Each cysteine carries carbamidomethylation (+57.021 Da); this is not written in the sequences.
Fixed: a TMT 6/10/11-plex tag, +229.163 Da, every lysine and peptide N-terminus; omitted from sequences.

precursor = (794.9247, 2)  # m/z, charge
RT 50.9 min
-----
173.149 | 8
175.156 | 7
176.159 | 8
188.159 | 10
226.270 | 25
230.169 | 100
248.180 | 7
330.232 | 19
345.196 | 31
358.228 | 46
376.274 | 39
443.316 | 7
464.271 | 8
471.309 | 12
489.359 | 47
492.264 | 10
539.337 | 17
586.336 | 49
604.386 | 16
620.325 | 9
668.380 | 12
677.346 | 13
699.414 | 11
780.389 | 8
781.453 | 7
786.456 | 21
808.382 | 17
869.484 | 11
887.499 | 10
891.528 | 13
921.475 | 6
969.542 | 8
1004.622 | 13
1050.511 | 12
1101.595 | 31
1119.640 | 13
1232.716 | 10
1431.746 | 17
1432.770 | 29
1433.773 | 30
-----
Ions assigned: 376.27 = y1 +K; 539.34 = y2 +Y; 668.38 = y3 +E; 345.20 = b1 +D; 492.26 = b2 +F; 620.33 = b3 +Q; 677.35 = b4 +G; 808.38 = b5 +M; 921.48 = b6 +L; 1050.51 = b7 +E; 464.27 = a2; 780.39 = a5; 230.17 = tag ion
Sequence: DFQGMLEYK (confidence 99%)
PTMs: only the fixed ones; Molecular formula: C67[13C]8H115N13[15N]2O20S; Calculated monoisotopic mass: 1587.8373 Da; Mass error: -1.5 ppm; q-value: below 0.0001; Protein's organism: Homo sapiens; Measured neutral mass: 1587.835 Da; Residues whose order the peaks leave open: none

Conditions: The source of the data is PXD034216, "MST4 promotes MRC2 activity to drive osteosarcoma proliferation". Organism(s): Homo sapiens. The proteins had been digested by trypsin. Spectra were recorded on Orbitrap Fusion using HCD fragmentation.